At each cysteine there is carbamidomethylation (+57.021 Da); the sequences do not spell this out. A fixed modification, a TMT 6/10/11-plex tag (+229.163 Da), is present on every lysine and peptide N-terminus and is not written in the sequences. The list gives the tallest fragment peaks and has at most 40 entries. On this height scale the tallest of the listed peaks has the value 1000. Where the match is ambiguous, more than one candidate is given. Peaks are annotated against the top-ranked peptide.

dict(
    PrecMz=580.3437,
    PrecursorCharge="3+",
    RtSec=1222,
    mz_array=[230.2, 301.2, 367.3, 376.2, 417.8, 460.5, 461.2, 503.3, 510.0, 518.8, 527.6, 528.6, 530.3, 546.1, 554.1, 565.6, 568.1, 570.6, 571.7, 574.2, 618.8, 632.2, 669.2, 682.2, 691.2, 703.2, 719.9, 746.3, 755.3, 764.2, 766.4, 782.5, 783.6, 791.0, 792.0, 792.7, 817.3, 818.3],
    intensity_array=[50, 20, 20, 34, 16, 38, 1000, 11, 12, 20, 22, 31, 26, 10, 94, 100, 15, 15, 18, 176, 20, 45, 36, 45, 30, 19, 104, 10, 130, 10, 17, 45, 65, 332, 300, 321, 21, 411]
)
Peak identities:
y4++ 461.2
b6+ 818.3
p-H2O+++ 574.2
y9++ 719.9
y6++ 554.1
b9++ 682.2
b4+ 632.2
y8++ 669.2
y1+ 376.2
b1+ 301.2
y5++ 518.8
Ranked matches:
- ATTEADSTKK | confident
Formula: C66[13C]12H134N15[15N]3O25
Precursor error: +0.7 ppm
Matched intensity: 54%
Backbone bonds with an ion: 6 of 9
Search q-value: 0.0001
Protein match: Zinc finger and BTB domain-containing protein 18 (Zbtb18, Q9WUK6)
Species: Mus musculus
Observed mass: 1738.009 Da

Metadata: Organism(s): Mus musculus. Cleaved with trypsin. Fragmented using CID. Fragment masses are of low resolution, good to about 0.5 m/z.